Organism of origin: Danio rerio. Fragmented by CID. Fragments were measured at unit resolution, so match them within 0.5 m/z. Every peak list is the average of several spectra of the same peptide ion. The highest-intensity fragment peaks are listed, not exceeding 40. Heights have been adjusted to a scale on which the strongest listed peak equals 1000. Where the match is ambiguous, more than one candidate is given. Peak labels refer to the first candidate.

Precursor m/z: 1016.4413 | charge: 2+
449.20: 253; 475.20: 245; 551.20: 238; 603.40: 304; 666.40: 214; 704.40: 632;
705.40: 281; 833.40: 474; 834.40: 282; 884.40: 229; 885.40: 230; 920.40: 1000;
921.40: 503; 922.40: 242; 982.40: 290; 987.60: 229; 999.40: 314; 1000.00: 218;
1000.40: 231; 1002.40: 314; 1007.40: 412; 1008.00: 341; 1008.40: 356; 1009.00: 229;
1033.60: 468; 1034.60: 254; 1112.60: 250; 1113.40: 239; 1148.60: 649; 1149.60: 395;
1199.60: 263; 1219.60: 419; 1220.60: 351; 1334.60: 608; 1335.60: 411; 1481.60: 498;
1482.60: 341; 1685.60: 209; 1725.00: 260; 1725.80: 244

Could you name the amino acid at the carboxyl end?
Lysine (K)

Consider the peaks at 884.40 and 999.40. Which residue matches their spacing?
Between the peaks lies a gap of 115.00, matching aspartate (D), for which the residue mass is 115.03.

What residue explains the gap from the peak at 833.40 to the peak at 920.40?
Gap of 87.00 observed, consistent with residue mass 87.03 for serine (S).

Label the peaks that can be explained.
* 475.20 = y_4
* 603.40 = y_6 +GA
* 704.40 = y_7 +T
* 833.40 = y_8 +E
* 920.40 = y_9 +S
* 1033.60 = y_10 +L
* 1148.60 = y_11 +D
* 1219.60 = y_12 +A
* 1334.60 = y_13 +D
* 1481.60 = y_14 +F
* 1725.00 = y_16 +GW
* 551.20 = b_4
* 884.40 = b_7 +FDA
* 999.40 = b_8 +D
* 1112.60 = b_9 +L
* 1199.60 = b_10 +S
* 1685.60 = b_15
* 982.40 = b_8-NH3
* 1007.40 = parent-H2O++
* 705.40 = y_7 isotope
* 834.40 = y_8 isotope
* 921.40 = y_9 isotope
* 1034.60 = y_10 isotope
* 1149.60 = y_11 isotope
* 1220.60 = y_12 isotope
* 1335.60 = y_13 isotope
* 1482.60 = y_14 isotope
* 1725.80 = y_16 isotope

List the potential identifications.
FC[+57.0215]GWFDADLSETGAQEAK, 0.99

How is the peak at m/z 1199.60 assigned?
The m/z 1199.60 peak is b_10, meaning the first 10 residues (FCGWFDADLS), charge 1+.

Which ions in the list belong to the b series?
b4, b7, b8, b9, b10 and b15.